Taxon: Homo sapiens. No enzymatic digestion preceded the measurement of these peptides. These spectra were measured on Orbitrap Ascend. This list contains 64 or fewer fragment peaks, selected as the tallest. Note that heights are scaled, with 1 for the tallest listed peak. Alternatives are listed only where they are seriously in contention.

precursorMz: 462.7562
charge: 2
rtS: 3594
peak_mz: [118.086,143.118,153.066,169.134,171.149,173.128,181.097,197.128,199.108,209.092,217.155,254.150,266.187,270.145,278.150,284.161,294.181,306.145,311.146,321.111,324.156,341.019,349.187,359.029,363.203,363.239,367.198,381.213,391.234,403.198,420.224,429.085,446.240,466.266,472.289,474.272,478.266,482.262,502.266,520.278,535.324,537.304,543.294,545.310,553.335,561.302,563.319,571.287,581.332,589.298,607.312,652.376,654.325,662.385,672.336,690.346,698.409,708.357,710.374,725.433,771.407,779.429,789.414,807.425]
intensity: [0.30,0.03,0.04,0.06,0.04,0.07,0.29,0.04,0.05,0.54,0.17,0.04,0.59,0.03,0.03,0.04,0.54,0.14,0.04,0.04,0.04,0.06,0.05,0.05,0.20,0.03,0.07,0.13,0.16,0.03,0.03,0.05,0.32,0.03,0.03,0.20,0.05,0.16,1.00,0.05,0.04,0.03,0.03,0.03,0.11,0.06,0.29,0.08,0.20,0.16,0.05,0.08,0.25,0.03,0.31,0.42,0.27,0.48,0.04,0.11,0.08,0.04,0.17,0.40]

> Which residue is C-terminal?
Valine, written V.

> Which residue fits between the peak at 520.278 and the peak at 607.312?
The peaks are 87.034 apart, matching serine (S) with residue mass 87.032.

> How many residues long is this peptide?
Number of residues: 9.

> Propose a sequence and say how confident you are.
EPPPVSTVV (confident)

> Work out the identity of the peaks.
y1+ at 118.086, int PV-CO at 169.134, int PV at 197.128, a2+ at 199.108, b2-H2O+ at 209.092, y2+ at 217.155, int PVS at 284.161, int PPV at 294.181, b3-H2O+ at 306.145, b3+ at 324.156, int PPVS at 381.213, int PPPV at 391.234, b4-H2O+ at 403.198, int PPPVS at 478.266, int PPVST at 482.262, b5-H2O+ at 502.266, b5+ at 520.278, int PPVSTV at 581.332, b6-H2O+ at 589.298, b6+ at 607.312, b7-H2O+ at 690.346, y7+ at 698.409, b7+ at 708.357, a8+ at 779.429, b8-H2O+ at 789.414, b8+ at 807.425

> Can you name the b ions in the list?
b3, b5, b6, b7 and b8.

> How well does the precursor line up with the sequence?
+1.6 ppm, based on a calculated m/z of 462.7555.